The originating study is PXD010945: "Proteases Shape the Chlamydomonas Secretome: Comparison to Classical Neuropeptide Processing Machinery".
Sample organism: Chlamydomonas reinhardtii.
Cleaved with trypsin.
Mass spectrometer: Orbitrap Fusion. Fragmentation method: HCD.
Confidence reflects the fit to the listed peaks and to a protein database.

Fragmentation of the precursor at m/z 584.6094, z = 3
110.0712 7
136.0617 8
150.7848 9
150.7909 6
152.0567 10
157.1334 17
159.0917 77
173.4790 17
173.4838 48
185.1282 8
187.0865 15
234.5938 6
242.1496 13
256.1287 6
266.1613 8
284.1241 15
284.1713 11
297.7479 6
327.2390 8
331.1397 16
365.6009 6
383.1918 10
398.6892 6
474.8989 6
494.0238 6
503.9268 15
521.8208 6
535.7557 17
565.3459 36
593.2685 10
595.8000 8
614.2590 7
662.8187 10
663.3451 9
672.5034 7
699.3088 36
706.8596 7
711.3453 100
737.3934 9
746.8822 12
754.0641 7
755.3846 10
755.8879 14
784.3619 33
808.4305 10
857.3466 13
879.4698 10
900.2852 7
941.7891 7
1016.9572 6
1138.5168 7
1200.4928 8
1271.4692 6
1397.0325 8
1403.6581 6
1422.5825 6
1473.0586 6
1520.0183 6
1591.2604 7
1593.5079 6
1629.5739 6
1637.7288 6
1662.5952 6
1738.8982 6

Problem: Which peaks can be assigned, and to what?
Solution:
284.1713	y2
565.3459	y5
737.3934	y7
808.4305	y8
879.4698	y9
662.8187	y13++
711.3453	y14++
331.1397	b3
614.2590	b6
266.1613	y2-H2O
663.3451	y6-NH3
284.1241	int PGE
383.1918	int PGEV
110.0712	immonium H
159.0917	immonium W

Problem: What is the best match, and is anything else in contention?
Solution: SGWPGEVC[Carbamidomethyl]AAGDPALHK
Confidence in the match: 99%

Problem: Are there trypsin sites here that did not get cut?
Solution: There are none.

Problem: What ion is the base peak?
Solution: You are looking at y14++ at m/z 711.3453, which corresponds to the last 14 residues (PGEVCAAGDPALHK), charge 2+.

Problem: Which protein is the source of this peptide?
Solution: histidinol-phosphatase (CHLRE_17g723550v5, A8J6J4), residues 284 to 300.

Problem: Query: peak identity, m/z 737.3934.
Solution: m/z 737.3934 is identified as y7, representing the last 7 residues (GDPALHK), charge 1+.